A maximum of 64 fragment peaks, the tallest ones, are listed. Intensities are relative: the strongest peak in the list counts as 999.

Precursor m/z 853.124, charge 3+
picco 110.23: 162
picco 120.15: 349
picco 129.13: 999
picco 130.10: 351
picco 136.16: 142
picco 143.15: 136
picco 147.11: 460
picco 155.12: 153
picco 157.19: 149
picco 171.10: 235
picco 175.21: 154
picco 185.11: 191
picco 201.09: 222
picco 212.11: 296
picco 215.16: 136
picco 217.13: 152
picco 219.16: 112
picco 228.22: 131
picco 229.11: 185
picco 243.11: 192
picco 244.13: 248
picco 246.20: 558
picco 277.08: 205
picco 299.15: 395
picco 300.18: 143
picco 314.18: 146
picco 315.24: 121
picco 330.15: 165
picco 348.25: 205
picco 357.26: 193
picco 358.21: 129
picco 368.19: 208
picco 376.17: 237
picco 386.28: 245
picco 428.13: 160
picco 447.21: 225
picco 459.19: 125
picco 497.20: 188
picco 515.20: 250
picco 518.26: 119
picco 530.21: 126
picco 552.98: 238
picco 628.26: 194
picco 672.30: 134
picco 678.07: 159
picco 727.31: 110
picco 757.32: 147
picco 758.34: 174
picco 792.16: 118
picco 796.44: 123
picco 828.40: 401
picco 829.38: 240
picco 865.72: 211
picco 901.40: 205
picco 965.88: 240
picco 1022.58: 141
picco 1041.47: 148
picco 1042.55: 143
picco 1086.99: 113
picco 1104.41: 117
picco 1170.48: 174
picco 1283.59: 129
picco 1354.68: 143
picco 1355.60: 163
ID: (+26.02)-SGKSELEAFEVALENVRPTVEVK (confidence 90%)
Modified residues: an acetaldehyde adduct on the N-terminus; Calculated monoisotopic mass: 2556.3435 Da; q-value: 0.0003; Measured neutral mass: 2556.350 Da
Matched peaks: y1-H2O 129.13 | y2 246.20 | y1 147.11 | b8 or y7 828.40 | b3 299.15 | immonium F 120.15 | b5 515.20 | b4 386.28 | b10++ 552.98 | b2 171.10 | y15++ or b16++ 865.72 | b4-H2O 368.19 | b6 628.26 | b5-H2O 497.20 | y2-NH3 229.11 | y12++ 678.07 | y9 1041.47 | b7 757.32 | y12 1354.68 | a2 143.15 | y6 672.30 | y11 1283.59 | y21+++ 796.44 | y14++ 792.16 | b10 1104.41 | y13++ 727.31

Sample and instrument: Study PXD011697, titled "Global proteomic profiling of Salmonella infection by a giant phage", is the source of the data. The biological source of the sample is Salmonella phage SPN3US. Conditions of this sample: material: cells; medium: M9CA medium with glucose. Proteins were proteolysed with trypsin. Acquisition instrument: Orbitrap Fusion Lumos. The fragment scans are low resolution (about ±0.5 m/z).